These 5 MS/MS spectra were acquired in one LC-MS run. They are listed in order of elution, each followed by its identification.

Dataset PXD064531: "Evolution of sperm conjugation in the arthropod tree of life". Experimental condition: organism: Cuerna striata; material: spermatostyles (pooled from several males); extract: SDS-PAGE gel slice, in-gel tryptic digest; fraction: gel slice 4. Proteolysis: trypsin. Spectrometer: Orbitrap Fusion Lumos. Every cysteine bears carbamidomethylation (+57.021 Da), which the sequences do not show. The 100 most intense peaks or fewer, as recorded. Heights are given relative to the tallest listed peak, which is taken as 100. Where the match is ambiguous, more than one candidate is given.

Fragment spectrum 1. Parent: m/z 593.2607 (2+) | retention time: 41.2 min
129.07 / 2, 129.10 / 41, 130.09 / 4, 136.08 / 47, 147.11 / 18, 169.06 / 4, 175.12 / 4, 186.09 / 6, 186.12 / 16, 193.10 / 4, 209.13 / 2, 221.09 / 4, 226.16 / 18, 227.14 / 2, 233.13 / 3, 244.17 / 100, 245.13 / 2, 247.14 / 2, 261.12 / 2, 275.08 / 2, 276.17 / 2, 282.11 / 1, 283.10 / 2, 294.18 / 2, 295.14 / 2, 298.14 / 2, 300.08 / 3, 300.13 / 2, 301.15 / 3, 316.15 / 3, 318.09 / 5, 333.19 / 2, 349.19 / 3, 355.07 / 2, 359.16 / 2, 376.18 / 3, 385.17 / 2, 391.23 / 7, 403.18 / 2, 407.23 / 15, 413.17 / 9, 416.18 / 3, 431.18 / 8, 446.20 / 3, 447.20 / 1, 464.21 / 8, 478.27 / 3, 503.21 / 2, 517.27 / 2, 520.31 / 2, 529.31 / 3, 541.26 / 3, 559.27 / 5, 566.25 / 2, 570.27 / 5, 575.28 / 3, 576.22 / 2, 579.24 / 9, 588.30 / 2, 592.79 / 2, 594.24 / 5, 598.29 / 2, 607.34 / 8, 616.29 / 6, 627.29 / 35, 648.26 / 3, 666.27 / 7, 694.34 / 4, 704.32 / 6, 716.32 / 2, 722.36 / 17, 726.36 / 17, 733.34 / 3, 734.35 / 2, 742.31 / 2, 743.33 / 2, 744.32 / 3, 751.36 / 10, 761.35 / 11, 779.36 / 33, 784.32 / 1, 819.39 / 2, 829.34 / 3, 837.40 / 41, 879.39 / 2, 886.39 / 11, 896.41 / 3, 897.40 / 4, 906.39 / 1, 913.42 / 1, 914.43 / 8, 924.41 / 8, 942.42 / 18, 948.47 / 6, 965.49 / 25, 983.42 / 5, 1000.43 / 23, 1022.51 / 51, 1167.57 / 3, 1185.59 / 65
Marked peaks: y1 175.12 | y2 276.17 | y4 570.27 | y5 627.29 | y6 726.36 | y7 886.39 | y8 1000.43 | b2 186.09 | b3 300.13 | b2-17 169.06 | b3-17 283.10 | Y immonium 136.08
Proposed peptide: GQNCVGYMTR
Chance of being right: 99%
Next best: nothing close
Mass error: +0.2 ppm | Explained intensity: 18% | Stretches of unproven order: G1-Q2, Y7-M8
Probable second peptide in the scan: YGKDDSLYPK, charge 2, m/z 593.29; its peaks: y1 147.11 | b2 221.09 | y2 244.17 | b3 349.19 | y3 407.23 | b4 464.21 | y4 520.31 | b5 579.24 | y5 607.34 | b6 666.27 | b7 779.36 | y7 837.40 | b8 942.42 | y8 965.49 | y9 1022.51

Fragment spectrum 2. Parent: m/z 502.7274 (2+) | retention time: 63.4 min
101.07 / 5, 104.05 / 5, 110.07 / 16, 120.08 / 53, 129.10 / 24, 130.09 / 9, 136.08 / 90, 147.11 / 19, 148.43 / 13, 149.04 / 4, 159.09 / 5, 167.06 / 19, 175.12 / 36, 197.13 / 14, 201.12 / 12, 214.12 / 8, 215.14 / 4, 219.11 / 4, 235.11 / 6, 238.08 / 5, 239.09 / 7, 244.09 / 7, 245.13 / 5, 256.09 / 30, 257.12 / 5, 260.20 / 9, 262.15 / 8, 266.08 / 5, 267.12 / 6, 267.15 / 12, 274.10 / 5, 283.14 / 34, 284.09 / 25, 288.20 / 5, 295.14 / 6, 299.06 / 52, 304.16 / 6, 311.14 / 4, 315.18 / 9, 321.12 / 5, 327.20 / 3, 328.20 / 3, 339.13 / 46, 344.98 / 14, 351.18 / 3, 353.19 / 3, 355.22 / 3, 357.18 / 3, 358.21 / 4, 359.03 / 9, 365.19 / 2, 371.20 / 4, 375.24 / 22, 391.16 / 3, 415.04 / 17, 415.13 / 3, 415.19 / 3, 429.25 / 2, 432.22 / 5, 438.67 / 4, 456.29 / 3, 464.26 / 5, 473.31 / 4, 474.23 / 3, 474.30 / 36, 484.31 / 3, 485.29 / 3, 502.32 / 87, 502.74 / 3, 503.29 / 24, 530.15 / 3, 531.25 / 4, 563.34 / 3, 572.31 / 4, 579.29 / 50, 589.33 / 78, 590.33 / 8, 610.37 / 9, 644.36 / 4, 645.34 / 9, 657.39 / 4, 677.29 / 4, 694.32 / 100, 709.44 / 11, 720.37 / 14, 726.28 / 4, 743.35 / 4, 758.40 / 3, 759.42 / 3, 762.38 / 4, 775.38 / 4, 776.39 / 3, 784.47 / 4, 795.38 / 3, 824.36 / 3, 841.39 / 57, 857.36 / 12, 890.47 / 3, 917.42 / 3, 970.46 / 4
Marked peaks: y1 175.12 | y2 304.16 | y3 432.22 | y4 579.29 | y5 694.32 | y6 841.39 | b2 311.14 | y3-17 415.19 | y5-17 677.29 | y6-17 824.36 | a2 283.14 | int(DFQ) 391.16 | F immonium 120.08 | Y immonium 136.08
Proposed peptide: YFDFQER
Chance of being right: 99%
Next best: nothing close
Mass error: +0.3 ppm | Explained intensity: 34% | Protein match: Arp2/3 complex 34 kDa subunit (g.42233, A0A1B6EJM6) | Stretches of unproven order: none

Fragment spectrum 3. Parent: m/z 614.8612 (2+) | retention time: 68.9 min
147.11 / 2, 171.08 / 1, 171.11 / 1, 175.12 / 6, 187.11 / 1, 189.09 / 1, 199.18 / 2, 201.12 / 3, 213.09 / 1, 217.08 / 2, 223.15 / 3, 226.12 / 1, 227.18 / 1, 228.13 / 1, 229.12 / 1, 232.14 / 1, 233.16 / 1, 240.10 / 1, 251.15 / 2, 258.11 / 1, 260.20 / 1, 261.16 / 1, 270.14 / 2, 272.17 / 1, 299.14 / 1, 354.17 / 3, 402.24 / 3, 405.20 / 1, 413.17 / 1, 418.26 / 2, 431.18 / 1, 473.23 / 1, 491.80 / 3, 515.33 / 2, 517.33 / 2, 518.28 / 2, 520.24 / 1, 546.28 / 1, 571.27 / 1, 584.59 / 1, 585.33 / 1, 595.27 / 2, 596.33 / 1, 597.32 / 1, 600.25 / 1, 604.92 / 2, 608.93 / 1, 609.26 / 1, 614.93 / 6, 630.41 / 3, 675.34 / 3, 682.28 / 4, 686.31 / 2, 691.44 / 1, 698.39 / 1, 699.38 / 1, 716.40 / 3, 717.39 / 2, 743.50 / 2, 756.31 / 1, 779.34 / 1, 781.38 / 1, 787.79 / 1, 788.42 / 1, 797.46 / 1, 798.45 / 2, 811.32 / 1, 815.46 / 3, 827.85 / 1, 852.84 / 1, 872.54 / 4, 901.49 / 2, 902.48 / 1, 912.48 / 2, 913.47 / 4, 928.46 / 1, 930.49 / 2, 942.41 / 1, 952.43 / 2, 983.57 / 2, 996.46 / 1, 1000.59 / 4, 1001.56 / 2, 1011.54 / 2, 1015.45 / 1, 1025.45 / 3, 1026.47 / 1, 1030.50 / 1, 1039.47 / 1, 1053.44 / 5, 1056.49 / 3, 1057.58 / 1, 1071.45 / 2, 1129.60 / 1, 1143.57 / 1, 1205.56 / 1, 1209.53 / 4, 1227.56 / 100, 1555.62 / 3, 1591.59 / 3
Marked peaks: y1 147.11 | y2 260.20 | y4 517.33 | y5 630.41 | y6 743.50 | y7 872.54 | y8 1000.59 | b2 229.12 | y8-17 983.57 | y8-18(2+) 491.80 | a2 201.12
Proposed peptide: (ac)-SVQELLEKIK
Chance of being right: 90%
Next best: nothing close
Mass error: +0.3 ppm | Explained intensity: 10% | Protein match: Ubiquitin-like modifier-activating enzyme 5 (g.26114, A0A1B6G5R0) | Stretches of unproven order: S1-V2, E7-K8

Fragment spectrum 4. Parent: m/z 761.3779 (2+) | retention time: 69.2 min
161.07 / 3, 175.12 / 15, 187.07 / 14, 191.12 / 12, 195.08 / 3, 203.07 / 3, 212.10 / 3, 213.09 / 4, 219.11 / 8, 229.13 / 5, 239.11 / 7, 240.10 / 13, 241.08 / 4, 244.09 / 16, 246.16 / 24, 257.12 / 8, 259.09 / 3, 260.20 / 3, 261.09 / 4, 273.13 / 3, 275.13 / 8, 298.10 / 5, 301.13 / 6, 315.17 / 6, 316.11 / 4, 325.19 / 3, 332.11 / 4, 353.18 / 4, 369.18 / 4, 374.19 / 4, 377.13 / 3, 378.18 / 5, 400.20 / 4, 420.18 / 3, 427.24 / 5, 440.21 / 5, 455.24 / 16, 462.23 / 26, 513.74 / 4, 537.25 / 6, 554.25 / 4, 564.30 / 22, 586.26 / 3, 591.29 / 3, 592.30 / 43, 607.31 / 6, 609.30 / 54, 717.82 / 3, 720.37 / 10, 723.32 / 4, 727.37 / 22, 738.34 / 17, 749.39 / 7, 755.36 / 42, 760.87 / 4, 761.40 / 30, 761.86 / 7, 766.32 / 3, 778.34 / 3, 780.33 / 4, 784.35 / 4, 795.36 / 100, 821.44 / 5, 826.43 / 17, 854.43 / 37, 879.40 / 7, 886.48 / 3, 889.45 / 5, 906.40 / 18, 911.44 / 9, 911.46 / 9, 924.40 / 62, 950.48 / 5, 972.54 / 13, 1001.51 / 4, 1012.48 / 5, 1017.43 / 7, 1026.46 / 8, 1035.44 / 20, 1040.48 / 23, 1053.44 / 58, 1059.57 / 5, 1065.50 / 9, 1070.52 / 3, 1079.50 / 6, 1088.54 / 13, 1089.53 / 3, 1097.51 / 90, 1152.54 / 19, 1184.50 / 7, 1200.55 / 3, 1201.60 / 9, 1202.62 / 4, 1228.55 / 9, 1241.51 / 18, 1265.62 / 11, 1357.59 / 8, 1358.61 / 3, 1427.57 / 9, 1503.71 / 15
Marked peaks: y2 260.20 | y5 607.31 | y7 821.44 | y8 950.48 | y9 1065.50 | y10 1152.54 | y11 1265.62 | b2 257.12 | y8-64 886.48 | y9-64 1001.51 | y10-64 1088.54 | b2-18 239.11 | b2-17 240.10 | b3-17 353.18 | b4-17 440.21 | b5-18 554.25 | b9-18 1026.46 | a2 229.13
Proposed peptide: QQISDETLEM(ox)AIK
Chance of being right: 90%
Next best: nothing close
Mass error: +1.3 ppm | Explained intensity: 11% | Protein match: Uncharacterized protein (g.4542, A0A1B6EQS0) | Stretches of unproven order: T7-L8, E9-A11, I12-K13
Probable second peptide in the scan: AFVHHYVGEGMEEGEFSEAR, charge 3, m/z 761.01; its peaks: y1 175.12 | b2 219.11 | y2 246.16 | b4 455.24 | y4 462.23 | b5 592.30 | y5 609.30 | y6 738.34 | b6 755.36 | y7 795.36 | b7 854.43 | y8 924.40 | y9 1053.44 | b10 1097.51 | b11 1228.55 | y11 1241.51 | b12 1357.59 | y13 1427.57

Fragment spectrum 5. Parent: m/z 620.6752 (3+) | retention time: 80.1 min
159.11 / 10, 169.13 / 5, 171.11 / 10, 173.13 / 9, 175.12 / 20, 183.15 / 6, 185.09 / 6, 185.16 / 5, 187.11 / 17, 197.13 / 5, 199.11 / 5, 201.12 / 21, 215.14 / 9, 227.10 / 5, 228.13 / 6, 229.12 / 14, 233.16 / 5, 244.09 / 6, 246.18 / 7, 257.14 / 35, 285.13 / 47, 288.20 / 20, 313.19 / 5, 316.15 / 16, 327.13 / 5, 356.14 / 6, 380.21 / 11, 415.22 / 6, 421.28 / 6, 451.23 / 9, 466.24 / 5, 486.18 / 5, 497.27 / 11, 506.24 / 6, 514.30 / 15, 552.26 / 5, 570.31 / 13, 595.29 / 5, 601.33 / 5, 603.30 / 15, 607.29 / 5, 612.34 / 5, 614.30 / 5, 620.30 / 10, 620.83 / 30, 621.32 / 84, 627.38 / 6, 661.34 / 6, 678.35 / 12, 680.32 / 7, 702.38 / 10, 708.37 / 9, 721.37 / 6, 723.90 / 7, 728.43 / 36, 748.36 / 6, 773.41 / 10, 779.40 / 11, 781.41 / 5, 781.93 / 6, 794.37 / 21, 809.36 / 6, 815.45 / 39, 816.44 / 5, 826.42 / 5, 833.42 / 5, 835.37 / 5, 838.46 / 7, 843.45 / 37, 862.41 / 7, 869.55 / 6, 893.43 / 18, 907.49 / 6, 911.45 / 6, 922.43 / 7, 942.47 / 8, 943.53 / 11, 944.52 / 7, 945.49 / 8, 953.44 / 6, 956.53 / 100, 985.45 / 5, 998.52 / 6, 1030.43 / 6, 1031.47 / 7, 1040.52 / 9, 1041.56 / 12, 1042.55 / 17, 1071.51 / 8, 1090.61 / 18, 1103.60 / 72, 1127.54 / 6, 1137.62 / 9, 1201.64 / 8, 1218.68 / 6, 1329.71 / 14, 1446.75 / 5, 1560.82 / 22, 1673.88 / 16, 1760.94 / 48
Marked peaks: y2 246.18 | y7 815.45 | y8 943.53 | y9 1090.61 | y10 1218.68 | y13 1560.82 | y14 1673.88 | y15 1760.94 | b2 187.11 | b4 415.22 | y10-17 1201.64 | y10-17(2+) 601.33 | y11-17 1329.71 | a2 159.11 | int(SLD) 316.15 | int(PEE) 356.14 | y7 iso1 816.44
Proposed peptide: VSLDVQQFKPEELTVK
Chance of being right: 99%
Next best: nothing close
Mass error: -0.1 ppm | Explained intensity: 19% | Protein match: SHSP domain-containing protein (g.23344, A0A1B6GR70) | Stretches of unproven order: V5-Q6, P10-T14, V15-K16
Probable second peptide in the scan: HFLDTIPELR, charge 2, m/z 620.84; its peaks: y1 175.12 | b2 285.13 | y2 288.20 | y4 514.30 | y5 627.38 | y6 728.43 | y7 843.45 | y8 956.53 | y9 1103.60